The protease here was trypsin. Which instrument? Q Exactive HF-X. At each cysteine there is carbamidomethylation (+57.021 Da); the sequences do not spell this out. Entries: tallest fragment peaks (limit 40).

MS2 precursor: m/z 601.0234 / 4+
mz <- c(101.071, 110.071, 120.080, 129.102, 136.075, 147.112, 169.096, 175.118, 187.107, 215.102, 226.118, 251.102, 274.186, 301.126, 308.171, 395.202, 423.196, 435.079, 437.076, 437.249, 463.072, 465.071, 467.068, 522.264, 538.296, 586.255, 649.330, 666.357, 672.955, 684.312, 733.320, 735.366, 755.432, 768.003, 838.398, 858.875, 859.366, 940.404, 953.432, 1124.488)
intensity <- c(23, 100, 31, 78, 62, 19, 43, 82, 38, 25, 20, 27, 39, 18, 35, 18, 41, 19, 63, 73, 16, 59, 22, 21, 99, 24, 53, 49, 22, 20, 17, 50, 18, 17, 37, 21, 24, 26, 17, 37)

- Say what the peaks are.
  175.118 = y1; 274.186 = y2; 437.249 = y3; 538.296 = y4; 666.357 = y5; 838.398 = y7; 953.432 = y8; 1124.488 = y10; 684.312 = y12^2+; 858.875 = y15^2+; 940.404 = y16^2+; 672.955 = y17^3+; 768.003 = y20^3+; 215.102 = b2; 522.264 = b5; 649.330 = y5-NH3; 733.320 = y13-NH3^2+; 859.366 = b16-H2O^2+; 187.107 = a2; 301.126 = internal-HY; 308.171 = internal-GLH; 423.196 = internal-DGLH; 101.071 = Imm-Q; 110.071 = Imm-H; 120.080 = Imm-F; 136.075 = Imm-Y

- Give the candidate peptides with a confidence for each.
  VDGLHYFSDDKGNDGDQTYVR [0.99]

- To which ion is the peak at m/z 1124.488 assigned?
  The signal at m/z 1124.488 is annotated y10: the last 10 residues (GNDGDQTYVR), charge 1+.

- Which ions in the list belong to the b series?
  b2 and b5.